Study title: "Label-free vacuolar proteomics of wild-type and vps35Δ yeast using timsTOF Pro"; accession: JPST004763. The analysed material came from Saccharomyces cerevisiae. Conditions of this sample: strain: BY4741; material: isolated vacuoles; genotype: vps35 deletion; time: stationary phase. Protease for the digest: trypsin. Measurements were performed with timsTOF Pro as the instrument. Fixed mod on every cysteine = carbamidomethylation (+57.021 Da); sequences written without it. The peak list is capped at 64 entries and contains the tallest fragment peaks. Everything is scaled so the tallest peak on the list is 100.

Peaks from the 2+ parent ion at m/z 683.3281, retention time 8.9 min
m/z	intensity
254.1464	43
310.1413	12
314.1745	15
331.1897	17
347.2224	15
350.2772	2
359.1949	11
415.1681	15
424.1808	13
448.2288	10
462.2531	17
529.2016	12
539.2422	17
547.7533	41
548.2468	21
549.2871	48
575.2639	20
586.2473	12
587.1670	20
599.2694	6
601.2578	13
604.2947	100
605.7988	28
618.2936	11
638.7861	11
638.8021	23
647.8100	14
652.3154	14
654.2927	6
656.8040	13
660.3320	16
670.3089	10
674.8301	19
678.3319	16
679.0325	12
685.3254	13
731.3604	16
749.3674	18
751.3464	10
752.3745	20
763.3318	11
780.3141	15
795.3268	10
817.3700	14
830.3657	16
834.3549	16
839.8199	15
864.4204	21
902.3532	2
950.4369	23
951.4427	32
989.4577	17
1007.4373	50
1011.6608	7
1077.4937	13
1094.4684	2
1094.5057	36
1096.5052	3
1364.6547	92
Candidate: ASLSGSNAESDSIK (high)
Chemical formula: C54H92N16O25
Monoisotopic mass: 1364.6420 Da
Cleavages seen: 9 of 13
Protein match: Phosphate metabolism protein 7 (PHM7, Q12252)
Location: 776-789
Taxon: Saccharomyces cerevisiae
Fragment annotation:
y4+: 462.2531
y5+: 549.2871
y6+: 678.3319
y7+: 749.3674
y9+: 950.4369
y11+: 1094.5057
y11++: 547.7533
y12++: 604.2947
y13++: 647.8100
b4+: 359.1949
b9+: 817.3700
y7-H2O+: 731.3604
y10-H2O+: 989.4577
y11-NH3++: 539.2422
y13-H2O++: 638.8021
b3-H2O+: 254.1464
b8-H2O+: 670.3089